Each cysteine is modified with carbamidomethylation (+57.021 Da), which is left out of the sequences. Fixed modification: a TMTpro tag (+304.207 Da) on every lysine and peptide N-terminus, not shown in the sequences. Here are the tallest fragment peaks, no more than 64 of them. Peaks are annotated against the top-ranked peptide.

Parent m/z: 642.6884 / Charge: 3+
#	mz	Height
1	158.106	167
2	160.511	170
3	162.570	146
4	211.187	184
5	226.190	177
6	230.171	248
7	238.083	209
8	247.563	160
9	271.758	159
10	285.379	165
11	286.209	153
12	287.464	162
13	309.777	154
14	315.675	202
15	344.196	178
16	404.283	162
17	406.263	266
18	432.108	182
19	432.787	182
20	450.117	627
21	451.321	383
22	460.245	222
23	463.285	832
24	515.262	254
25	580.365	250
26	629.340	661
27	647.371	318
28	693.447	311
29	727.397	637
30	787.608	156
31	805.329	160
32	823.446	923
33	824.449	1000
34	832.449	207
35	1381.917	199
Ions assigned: 629.340 -> y5; 823.446 -> y7; 406.263 -> b1; 463.285 -> b2; 647.371 -> b4; 832.449 -> b6; 515.262 -> y4-NH3
Candidates, best first:
  TGPSGQSLAPPPPPYR | 90%
Formula: C81[13C]7H137N21[15N]2O25
Calculated monoisotopic mass: 1925.0332 Da
Backbone bonds with an ion: 6 of 15
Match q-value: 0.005
Stretches of unproven order: P3-S4, G5-Q6, S7-A9, P12-R16

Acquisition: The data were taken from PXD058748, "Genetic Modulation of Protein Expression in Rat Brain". Sample organism: Rattus norvegicus. Sample conditions: material: whole brain. Protein cleavage by trypsin. How were the spectra acquired? On Orbitrap Fusion, using HCD.